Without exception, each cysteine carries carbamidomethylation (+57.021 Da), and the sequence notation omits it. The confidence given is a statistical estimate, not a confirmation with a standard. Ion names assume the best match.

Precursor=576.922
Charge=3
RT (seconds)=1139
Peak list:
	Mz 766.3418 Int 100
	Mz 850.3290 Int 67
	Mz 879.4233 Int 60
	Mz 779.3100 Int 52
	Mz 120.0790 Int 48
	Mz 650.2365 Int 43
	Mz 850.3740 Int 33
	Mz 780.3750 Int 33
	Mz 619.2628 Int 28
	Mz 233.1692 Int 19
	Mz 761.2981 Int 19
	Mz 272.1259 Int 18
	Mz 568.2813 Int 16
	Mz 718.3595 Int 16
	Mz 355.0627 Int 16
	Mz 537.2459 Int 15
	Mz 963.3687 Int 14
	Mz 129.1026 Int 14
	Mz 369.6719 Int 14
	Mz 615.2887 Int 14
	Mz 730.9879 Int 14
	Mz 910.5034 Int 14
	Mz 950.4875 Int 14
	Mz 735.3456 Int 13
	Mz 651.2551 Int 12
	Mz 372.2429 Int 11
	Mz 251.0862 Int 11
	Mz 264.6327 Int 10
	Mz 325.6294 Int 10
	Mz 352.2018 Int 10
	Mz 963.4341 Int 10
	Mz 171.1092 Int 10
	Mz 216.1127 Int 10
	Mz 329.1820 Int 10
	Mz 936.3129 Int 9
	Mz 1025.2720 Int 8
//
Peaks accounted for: Imm-F = 120.0790, y1-18 = 129.1026, y5^2 = 325.6294, b5 = 619.2628, y6-18 = 761.2981, b6 = 766.3418, y6 = 779.3100, y7 = 850.3290, b7 = 879.4233, y8 = 963.4341
Plausible peptides:
1. KAVCCFLAENCNDK (very likely)
Mods: only the fixed ones
Bonds covered: 5 of 13
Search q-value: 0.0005
From protein: 40S ribosomal protein S12 (X801_08036, A0A1S8WP26)
Measured neutral mass: 1727.744 Da
Order not shown by the fragments: K1-C5, N10-K14

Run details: organism=Opisthorchis viverrini. Recorded for this sample: material: extracellular vesicles pelleting at 15,000 g (microvesicles); extract: EV cargo (luminal) proteins. The protease used was trypsin. MS/MS acquired on TripleTOF 6600.